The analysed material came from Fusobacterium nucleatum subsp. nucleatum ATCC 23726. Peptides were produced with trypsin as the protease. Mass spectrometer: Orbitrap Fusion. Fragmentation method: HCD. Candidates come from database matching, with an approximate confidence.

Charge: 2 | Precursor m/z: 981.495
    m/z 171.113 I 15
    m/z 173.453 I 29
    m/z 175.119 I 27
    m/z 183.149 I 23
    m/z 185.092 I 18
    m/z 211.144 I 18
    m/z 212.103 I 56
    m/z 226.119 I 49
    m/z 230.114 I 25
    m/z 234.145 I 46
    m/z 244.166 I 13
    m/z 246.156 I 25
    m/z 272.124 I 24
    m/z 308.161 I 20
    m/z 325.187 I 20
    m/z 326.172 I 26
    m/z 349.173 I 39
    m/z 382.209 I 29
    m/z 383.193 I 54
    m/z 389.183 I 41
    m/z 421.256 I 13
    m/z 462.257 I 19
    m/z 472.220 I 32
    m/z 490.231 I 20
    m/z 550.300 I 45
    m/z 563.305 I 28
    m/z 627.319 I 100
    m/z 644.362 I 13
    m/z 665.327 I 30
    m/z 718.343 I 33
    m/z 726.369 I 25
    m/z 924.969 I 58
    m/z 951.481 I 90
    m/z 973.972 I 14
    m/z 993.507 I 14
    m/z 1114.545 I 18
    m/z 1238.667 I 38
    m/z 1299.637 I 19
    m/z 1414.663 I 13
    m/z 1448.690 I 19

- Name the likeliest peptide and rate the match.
  QTIGLSTFYPQYTIN(deam)SK
Confidence in the match: 99%

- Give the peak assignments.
  b_2-H2O (212.10), b_2 (230.11), y_2 (234.15), b_3-H2O (325.19), b_3-NH3 (326.17), y_3 (349.17), b_4-H2O (382.21), b_4-NH3 (383.19), int YPQ (389.18), y_4 (462.26), int PQYT (490.23), y_5 (563.31), int PQYTIN(deam) (718.34), y_6 (726.37), y_8 (951.48), b_9-H2O (993.51), y_9 (1114.55)

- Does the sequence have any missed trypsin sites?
  None were missed.

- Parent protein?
  Outer membrane protein transport protein, Ompp1/FadL/TodX family (HMPREF0397_0080, D5RA45), residues 310 to 326.